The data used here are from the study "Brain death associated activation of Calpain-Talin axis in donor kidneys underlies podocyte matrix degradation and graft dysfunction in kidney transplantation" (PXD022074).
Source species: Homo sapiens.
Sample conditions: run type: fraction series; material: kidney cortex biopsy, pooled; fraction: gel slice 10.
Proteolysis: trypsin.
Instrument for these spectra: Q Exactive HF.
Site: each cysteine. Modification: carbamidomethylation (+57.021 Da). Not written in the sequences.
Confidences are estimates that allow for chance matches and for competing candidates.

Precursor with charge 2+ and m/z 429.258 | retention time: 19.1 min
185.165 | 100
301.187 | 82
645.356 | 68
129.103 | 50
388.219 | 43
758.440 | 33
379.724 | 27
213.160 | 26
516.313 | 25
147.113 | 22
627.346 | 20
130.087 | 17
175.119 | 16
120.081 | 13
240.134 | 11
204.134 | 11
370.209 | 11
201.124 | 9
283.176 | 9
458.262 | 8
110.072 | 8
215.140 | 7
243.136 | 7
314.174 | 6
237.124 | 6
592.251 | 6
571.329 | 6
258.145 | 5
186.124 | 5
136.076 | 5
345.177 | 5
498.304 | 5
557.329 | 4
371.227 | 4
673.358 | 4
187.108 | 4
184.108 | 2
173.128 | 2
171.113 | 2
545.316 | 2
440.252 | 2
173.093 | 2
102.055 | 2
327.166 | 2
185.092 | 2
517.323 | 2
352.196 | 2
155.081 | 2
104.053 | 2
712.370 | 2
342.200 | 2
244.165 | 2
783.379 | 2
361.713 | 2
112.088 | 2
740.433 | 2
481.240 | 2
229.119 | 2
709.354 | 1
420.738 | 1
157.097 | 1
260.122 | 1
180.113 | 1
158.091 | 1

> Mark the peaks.
- y(1) +K, 147.113
- y(2) +G, 204.134
- y(3) +P, 301.187
- y(4) +S, 388.219
- y(5) +K, 516.313
- y(6) +E, 645.356
- y(7) +L, 758.440
- y(7)^2, 379.724
- b(2) +VL, 213.160
- b(3) +E, 342.200
- b(5) +KS, 557.329
- y(1)-18, 129.103
- y(1)-17, 130.087
- y(2)-18, 186.124
- y(2)-17, 187.108
- y(3)-18, 283.176
- y(4)-18, 370.209
- y(5)-18, 498.304
- y(6)-18, 627.346
- y(6)-18^2, 314.174
- y(7)-18, 740.433
- a(2), 185.165
- internal PG, 155.081
- internal SP-28, 157.097
- internal SP, 185.092
- internal LE-28, 215.140
- internal EK-18, 240.134
- internal LE, 243.136
- internal EK, 258.145
- internal EKS-18, 327.166
- internal EKS, 345.177
- internal LEK, 371.227
- internal LEKS, 458.262
- Imm-E, 102.055

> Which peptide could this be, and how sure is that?
VLEKSPGK (secure, 99%)

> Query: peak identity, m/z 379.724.
The peak at m/z 379.724 is assigned to y(7)^2, which represents the last 7 residues (LEKSPGK), charge 2+.

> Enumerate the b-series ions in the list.
b2, b3 and b5.

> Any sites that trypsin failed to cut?
Yes, 1: after K4.

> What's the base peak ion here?
It is a(2) at m/z 185.165: the first 2 residues (VL), charge 1+, minus CO.